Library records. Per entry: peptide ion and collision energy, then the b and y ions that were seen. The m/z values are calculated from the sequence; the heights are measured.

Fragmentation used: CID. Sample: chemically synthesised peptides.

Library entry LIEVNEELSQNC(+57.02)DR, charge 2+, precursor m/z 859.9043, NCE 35
290.146: 26 y2
356.218: 82 b3
450.177: 110 y3
455.286: 80 b4
511.222: 5 y8++
564.219: 523 y4
569.329: 49 b5
575.743: 3 y9++
632.765: 12 y10++
682.299: 53 y11++
692.278: 283 y5
698.372: 114 b6
746.820: 227 y12++
779.310: 1000 y6
803.362: 12 y13++
827.415: 245 b7
892.394: 356 y7
940.499: 306 b8
1021.437: 323 y8
1027.531: 88 b9
1150.479: 185 y9
1155.589: 200 b10
1264.522: 400 y10
1269.632: 78 b11
1363.591: 167 y11
1429.663: 60 b12
1492.633: 79 y12
1544.690: 42 b13

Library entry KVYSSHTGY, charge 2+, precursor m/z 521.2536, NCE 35
182.081: 215 y1
228.171: 126 b2
239.103: 79 y2
239.108: 79 y4++
283.153: 13 b5++
326.140: 9 y6++
340.150: 178 y3
351.682: 148 b6++
391.234: 110 b3
402.206: 467 b7++
407.672: 43 y7++
430.717: 426 b8++
457.206: 45 y8++
477.209: 134 y4
478.266: 177 b4
564.241: 135 y5
565.298: 52 b5
651.273: 389 y6
702.357: 583 b6
803.405: 95 b7
814.337: 1000 y7
860.426: 54 b8
913.405: 638 y8

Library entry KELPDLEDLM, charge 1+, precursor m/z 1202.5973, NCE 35
371.229: 31 b3
378.169: 1 y3
468.282: 20 b4
507.212: 6 y4
583.309: 237 b5
620.296: 20 y5
696.393: 144 b6
735.323: 2 y6
825.435: 349 b7
832.376: 522 y7
940.462: 903 b8
945.460: 310 y8
1053.546: 1000 b9
1074.502: 39 y9

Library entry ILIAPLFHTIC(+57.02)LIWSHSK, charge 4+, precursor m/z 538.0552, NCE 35
186.106: 1 y3++
227.175: 79 b2
234.145: 2 y2
253.138: 2 y6+++
322.661: 4 y5++
340.259: 8 b3
344.176: 2 y8+++
371.204: 1 y3
379.203: 1 y6++
381.871: 2 y9+++
411.297: 6 b4
435.745: 2 y7++
453.284: 15 b8++
458.236: 8 y4
508.349: 2 b5
510.262: 45 y12+++
515.761: 14 y8++
560.350: 2 b10++
572.303: 3 y9++
580.308: 318 y14+++
603.987: 147 y15+++
621.433: 1 b6
622.826: 3 y10++
640.365: 23 b11++
641.682: 1000 y16+++
644.315: 26 y5
668.369: 4 b17+++
679.377: 91 y17+++
696.907: 12 b12++
753.449: 3 b13++
757.399: 5 y6
764.890: 9 y12++
768.502: 2 b7
821.432: 3 y13++
846.489: 4 b14++
869.958: 92 y14++
870.483: 92 y7
905.477: 12 y15++
905.561: 12 b8
958.534: 1 b16++
1002.050: 1 b17++
1018.561: 1 y17++
1030.514: 1 y8
1119.693: 1 b10
1279.723: 1 b11
1392.807: 1 b12

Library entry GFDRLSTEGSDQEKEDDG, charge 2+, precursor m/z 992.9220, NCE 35
306.093: 2 y3
320.124: 3 b3
435.136: 2 y4
476.225: 41 b4
482.230: 2 b9++
540.210: 4 y10++
563.231: 75 y5
583.260: 1 b11++
589.309: 52 b5
647.289: 4 b12++
676.341: 61 b6
692.273: 32 y6
698.771: 3 y13++
711.810: 8 b13++
775.858: 25 b14++
777.389: 55 b7
820.332: 109 y7
833.364: 170 y15++
840.379: 275 b15++
890.877: 35 y16++
897.892: 572 b16++
906.432: 304 b8
935.359: 33 y8
955.406: 1000 b17++
963.453: 66 b9
964.411: 35 y17++
1022.391: 28 y9
1050.485: 58 b10
1079.412: 101 y10
1165.512: 411 b11
1208.455: 25 y11
1293.571: 122 b12
1309.503: 25 y12
1396.535: 31 y13
1422.613: 244 b13
1509.619: 15 y14
1550.708: 32 b14
1665.720: 2 y15
1679.751: 1 b15
1780.747: 1 y16

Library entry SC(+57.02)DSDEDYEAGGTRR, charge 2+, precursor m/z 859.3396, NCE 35
331.220: 16 y2
363.097: 19 b3
432.268: 38 y3
450.129: 19 b4
455.230: 339 y8++
489.289: 15 y4
512.744: 113 y9++
546.311: 8 y5
565.156: 40 b5
577.265: 557 y10++
617.348: 150 y6
634.779: 36 y11++
678.295: 1000 y12++
694.198: 31 b6
735.808: 151 y13++
746.390: 13 y7
772.284: 13 b14++
809.225: 179 b7
815.824: 68 y14++
909.454: 397 y8
972.289: 11 b8
1024.481: 29 y9
1101.331: 38 b9
1153.523: 20 y10
1229.390: 2 b11
1543.560: 19 b14

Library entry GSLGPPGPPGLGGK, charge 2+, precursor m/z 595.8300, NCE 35
204.134: 13 y2
258.145: 5 b3
261.156: 51 y3
313.187: 1 y7++
315.166: 84 b4
341.698: 1 y8++
374.240: 8 y4
390.224: 25 y9++
412.219: 28 b5
431.261: 15 y5
438.751: 1000 y10++
467.261: 506 y11++
509.272: 24 b6
523.803: 317 y12++
528.314: 35 y6
566.293: 58 b7
567.319: 23 y13++
625.367: 118 y7
663.346: 11 b8
682.388: 71 y8
760.399: 10 b9
779.441: 239 y9
817.420: 9 b10
876.494: 449 y10
930.504: 65 b11
933.515: 159 y11
987.526: 32 b12
1044.547: 17 b13
1046.599: 2 y12